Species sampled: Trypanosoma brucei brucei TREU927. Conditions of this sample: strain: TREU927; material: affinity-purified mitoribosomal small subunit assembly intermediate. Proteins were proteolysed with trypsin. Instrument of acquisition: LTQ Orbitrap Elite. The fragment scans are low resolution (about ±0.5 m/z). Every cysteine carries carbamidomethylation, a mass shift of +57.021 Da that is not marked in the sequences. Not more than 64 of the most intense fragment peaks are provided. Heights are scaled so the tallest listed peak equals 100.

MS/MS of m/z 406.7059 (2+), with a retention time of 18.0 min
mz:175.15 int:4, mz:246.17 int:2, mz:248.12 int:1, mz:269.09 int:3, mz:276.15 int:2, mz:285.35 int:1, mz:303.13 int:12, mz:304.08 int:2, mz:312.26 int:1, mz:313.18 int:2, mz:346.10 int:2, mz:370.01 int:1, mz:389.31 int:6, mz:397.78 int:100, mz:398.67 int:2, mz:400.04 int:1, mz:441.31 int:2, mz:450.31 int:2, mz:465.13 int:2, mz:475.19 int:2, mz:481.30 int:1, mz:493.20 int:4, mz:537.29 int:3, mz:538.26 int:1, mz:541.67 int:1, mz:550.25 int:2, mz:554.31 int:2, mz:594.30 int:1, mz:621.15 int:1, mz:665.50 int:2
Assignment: QFSFGAR, 0.98
Modified residues: none; Precursor error: -0.5 ppm; Matched intensity: 78%; Cleavages seen: 4 of 6; Neutral mass: 811.397 Da; Order not shown by the fragments: Q1-F2, G5-A6
Annotated peaks:
y1 175.15
y5^2 269.09
y3 303.13
b3-NH3 346.10
precursor-H2O^2 397.78
y4 450.31
b4-NH3 493.20
y5 537.29
y5 M+1 538.26